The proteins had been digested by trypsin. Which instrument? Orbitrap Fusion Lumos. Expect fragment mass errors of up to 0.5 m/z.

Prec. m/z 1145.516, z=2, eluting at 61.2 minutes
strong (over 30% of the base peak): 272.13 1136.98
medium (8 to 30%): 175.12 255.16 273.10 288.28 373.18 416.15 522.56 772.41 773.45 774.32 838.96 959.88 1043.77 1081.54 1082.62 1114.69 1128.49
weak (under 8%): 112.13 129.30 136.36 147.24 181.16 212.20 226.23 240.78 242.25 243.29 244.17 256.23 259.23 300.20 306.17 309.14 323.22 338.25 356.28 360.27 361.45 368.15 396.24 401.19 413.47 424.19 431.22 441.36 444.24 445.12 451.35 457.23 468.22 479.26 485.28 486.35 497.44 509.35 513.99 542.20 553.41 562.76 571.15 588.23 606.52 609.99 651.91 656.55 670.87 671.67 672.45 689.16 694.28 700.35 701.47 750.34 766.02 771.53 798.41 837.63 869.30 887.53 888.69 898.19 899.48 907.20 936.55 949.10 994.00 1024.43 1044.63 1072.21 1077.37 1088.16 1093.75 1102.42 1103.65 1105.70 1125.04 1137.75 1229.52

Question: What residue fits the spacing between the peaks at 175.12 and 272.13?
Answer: They sit 97.01 apart, and that matches proline (P) (residue mass 97.05).

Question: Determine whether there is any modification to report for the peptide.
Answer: None.

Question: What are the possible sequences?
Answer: ENELEEAVMSDRDTGAAAEPR
Confidence: almost certain, 99%

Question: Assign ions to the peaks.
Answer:
m/z 175.12: y1
m/z 244.17: b2
m/z 255.16: y2-NH3
m/z 272.13: y2
m/z 373.18: b3
m/z 401.19: y3
m/z 468.22: b4-H2O
m/z 486.35: b4
m/z 522.56: y10(2+)
m/z 772.41: y8
m/z 773.45: y8 13C
m/z 774.32: y15(2+)
m/z 798.41: b7-NH3
m/z 887.53: y9
m/z 959.88: y18(2+)
m/z 1136.98: parent-H2O(2+)
m/z 1229.52: b11-H2O

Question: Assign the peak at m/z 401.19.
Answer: m/z 401.19 is y3: the last 3 residues (EPR), charge 1+.